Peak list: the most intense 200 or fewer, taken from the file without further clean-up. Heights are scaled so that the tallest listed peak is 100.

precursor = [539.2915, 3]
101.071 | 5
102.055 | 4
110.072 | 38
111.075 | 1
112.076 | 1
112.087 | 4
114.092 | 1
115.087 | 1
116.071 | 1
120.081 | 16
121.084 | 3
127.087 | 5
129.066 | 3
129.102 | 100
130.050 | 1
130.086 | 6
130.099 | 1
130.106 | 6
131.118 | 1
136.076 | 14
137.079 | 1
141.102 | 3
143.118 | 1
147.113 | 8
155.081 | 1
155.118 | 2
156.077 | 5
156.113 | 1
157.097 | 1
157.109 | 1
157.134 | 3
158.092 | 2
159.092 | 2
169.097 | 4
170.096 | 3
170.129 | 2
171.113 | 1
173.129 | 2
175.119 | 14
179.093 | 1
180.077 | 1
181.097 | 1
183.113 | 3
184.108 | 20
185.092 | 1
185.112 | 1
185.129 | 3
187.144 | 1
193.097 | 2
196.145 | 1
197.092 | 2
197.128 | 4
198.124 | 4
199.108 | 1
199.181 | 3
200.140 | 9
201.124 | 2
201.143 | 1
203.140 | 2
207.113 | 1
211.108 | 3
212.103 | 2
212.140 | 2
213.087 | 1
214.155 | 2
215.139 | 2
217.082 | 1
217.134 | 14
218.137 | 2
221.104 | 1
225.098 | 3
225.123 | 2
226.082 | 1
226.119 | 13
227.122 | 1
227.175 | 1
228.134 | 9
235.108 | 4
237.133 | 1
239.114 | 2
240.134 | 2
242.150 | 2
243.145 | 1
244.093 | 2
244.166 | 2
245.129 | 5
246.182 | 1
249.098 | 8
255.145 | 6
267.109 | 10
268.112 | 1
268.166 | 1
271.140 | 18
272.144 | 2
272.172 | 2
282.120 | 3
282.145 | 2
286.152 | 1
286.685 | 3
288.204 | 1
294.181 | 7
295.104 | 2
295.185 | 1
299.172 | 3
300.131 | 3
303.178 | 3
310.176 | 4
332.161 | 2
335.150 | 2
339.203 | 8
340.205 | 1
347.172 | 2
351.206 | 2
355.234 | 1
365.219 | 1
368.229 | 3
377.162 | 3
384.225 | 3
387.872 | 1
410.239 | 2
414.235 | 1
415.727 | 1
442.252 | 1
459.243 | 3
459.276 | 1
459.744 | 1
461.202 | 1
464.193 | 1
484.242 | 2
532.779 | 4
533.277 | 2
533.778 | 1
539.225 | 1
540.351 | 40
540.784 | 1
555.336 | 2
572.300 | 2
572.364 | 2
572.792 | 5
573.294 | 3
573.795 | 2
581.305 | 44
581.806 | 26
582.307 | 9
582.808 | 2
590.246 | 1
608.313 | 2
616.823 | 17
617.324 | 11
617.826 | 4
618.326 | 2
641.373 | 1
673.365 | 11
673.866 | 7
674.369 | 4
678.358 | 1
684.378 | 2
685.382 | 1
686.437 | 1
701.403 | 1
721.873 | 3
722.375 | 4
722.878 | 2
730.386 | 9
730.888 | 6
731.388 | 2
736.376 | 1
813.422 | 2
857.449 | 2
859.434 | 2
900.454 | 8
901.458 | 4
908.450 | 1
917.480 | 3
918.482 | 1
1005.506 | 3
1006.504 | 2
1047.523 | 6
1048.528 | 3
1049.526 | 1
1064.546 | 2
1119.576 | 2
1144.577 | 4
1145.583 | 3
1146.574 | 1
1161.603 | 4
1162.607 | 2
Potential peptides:
- [Carbamidomethyl]-VNLAPFSEELRQR (confidence 0.90)
Modified residues: carbamidomethylation on the N-terminus; Calculated mass: 1614.8478 Da; Matched intensity: 59%; Cleavages seen: 12 of 12; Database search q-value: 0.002; Organism: Equus caballus; Order not shown by the fragments: none
Annotation:
m/z 101.07: imm. Q
m/z 102.06: imm. E
m/z 112.09: imm. R-NH3
m/z 120.08: imm. F
m/z 121.08: imm. F iso1
m/z 129.10: a1
m/z 141.10: int. AP-CO
m/z 157.10: b1
m/z 157.11: y1-H2O
m/z 157.13: int. LA-CO
m/z 158.09: y1-NH3
m/z 169.10: int. AP
m/z 175.12: y1
m/z 185.13: int. LA
m/z 200.14: int. NL-CO
m/z 201.14: int. NL-CO iso1
m/z 207.11: int. FS-CO
m/z 217.08: int. SE
m/z 217.13: int. PF-CO
m/z 218.14: int. PF-CO iso1
m/z 228.13: int. NL
m/z 235.11: int. FS
m/z 243.15: a2
m/z 245.13: int. PF
m/z 271.14: b2
m/z 272.14: b2 iso1
m/z 286.15: y2-NH3
m/z 286.69: y4²⁺
m/z 299.17: int. NLA
m/z 303.18: y2
m/z 332.16: int. PFS
m/z 351.21: y5²⁺
m/z 384.23: b3
m/z 415.73: y6²⁺
m/z 442.25: y3-NH3
m/z 459.24: y7²⁺
m/z 459.28: y3
m/z 459.74: y7²⁺ iso1
m/z 461.20: int. PFSE
m/z 532.78: y8²⁺
m/z 533.28: y8²⁺ iso1
m/z 533.78: y8²⁺ iso2
m/z 555.34: y4-NH3
m/z 572.30: y9-H2O²⁺
m/z 572.36: y4
m/z 572.79: y9-NH3²⁺
m/z 573.29: y9-NH3²⁺ iso1
m/z 573.80: y9-NH3²⁺ iso2
m/z 581.31: y9²⁺
m/z 581.81: y9²⁺ iso1
m/z 582.31: y9²⁺ iso2
m/z 582.81: y9²⁺ iso3
m/z 590.25: int. PFSEE
m/z 608.31: y10-NH3²⁺
m/z 616.82: y10²⁺
m/z 617.32: y10²⁺ iso1
m/z 617.83: y10²⁺ iso2
m/z 618.33: y10²⁺ iso3
m/z 673.37: y11²⁺
m/z 673.87: y11²⁺ iso1
m/z 674.37: y11²⁺ iso2
m/z 684.38: y5-NH3
m/z 685.38: y5-NH3 iso1
m/z 701.40: y5
m/z 721.87: y12-NH3²⁺
m/z 722.38: y12-NH3²⁺ iso1
m/z 722.88: y12-NH3²⁺ iso2
m/z 730.39: y12²⁺
m/z 730.89: y12²⁺ iso1
m/z 731.39: y12²⁺ iso2
m/z 813.42: y6-NH3
m/z 900.45: y7-NH3
m/z 901.46: y7-NH3 iso1
m/z 917.48: y7
m/z 918.48: y7 iso1
m/z 1047.52: y8-NH3
m/z 1048.53: y8-NH3 iso1
m/z 1049.53: y8-NH3 iso2
m/z 1064.55: y8
m/z 1144.58: y9-NH3
m/z 1145.58: y9-NH3 iso1
m/z 1161.60: y9
m/z 1162.61: y9 iso1

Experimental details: The sample originates from Equus caballus. Experimental condition: material: synovial fluid; extract: ProteoMiner depleted. Enzyme used for proteolysis: trypsin. Mass spectrometer: Q Exactive.